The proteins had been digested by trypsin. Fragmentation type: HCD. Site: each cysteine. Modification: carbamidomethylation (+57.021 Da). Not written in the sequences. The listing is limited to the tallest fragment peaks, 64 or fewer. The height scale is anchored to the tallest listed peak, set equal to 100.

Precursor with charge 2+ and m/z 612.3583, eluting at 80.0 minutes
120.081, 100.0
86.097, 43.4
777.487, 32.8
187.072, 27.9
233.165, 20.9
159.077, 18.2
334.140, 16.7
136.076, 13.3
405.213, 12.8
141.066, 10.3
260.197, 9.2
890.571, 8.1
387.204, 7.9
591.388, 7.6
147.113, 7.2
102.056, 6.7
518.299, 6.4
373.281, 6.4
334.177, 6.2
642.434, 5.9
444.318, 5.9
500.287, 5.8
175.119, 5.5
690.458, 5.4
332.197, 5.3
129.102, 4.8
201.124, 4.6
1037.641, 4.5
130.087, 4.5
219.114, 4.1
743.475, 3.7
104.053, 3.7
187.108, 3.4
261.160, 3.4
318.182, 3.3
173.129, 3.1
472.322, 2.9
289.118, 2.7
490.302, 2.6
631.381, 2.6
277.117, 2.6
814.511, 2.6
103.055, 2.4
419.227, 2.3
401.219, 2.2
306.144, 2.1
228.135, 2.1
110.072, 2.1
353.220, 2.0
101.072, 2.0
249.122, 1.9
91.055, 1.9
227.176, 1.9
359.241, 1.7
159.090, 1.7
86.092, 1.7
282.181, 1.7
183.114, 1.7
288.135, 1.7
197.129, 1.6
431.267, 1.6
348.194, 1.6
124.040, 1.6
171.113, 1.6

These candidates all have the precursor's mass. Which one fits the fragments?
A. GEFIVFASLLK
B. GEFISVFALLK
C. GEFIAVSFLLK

B, that is, GEFISVFALLK. Totals of matched b and y ions: 8 for A, 11 for B and 8 for C.

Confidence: firm, 99%
Peak identities:
m/z 86.097: Imm-L/I
m/z 102.056: Imm-E
m/z 120.081: Imm-F
m/z 129.102: y1-H2O
m/z 130.087: y1-NH3
m/z 147.113: y1
m/z 159.077: a2
m/z 173.129: IS-CO internal
m/z 183.114: IS-H2O internal
m/z 187.072: b2
m/z 187.108: SV internal
m/z 201.124: IS internal
m/z 219.114: FA internal
m/z 227.176: LL internal
m/z 233.165: FI-CO internal
m/z 249.122: EF-CO internal
m/z 260.197: y2
m/z 261.160: FI internal
m/z 277.117: EF internal
m/z 306.144: a3
m/z 318.182: VFA internal
m/z 332.197: FAL internal
m/z 334.140: b3
m/z 334.177: SVF internal
m/z 348.194: FIS internal
m/z 373.281: y3
m/z 405.213: SVFA internal
m/z 431.267: VFAL internal
m/z 444.318: y4
m/z 591.388: y5
m/z 690.458: y6
m/z 777.487: y7
m/z 890.571: y8
m/z 1037.641: y9
Likely also present: VGLTNYAAAYATGLLLAR (3+, m/z 613.35): y1 175.119, y3 359.241, y4 472.322, y6 642.434, y7 743.475, y8 814.511